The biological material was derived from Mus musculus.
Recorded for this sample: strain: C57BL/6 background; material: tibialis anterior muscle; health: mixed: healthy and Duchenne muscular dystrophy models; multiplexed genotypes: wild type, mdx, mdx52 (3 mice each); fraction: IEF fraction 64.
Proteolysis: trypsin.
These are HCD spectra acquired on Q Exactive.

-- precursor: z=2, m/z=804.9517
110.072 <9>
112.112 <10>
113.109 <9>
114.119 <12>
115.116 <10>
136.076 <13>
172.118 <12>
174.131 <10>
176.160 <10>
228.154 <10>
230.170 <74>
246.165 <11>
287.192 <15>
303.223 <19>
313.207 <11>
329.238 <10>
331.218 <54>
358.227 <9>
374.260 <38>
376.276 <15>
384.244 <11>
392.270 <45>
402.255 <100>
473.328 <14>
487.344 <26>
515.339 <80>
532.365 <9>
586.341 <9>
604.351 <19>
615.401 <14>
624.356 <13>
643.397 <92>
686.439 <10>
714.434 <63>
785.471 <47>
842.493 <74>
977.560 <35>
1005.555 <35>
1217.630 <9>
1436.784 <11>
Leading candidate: [TMT6plex]-TAIQAAGYP[Oxidation]DK[TMT6plex] (more likely than not)
Peak assignments:
136.076 → Imm-Y
230.170 → tag ion
303.223 → a1
331.218 → b1
374.260 → a2
376.276 → y1
384.244 → b2-H2O
402.255 → b2
487.344 → a3
515.339 → b3
586.341 → y3-H2O
604.351 → y3
615.401 → a4
643.397 → b4
686.439 → a5
714.434 → b5
785.471 → b6
842.493 → b7
977.560 → a8
1005.555 → b8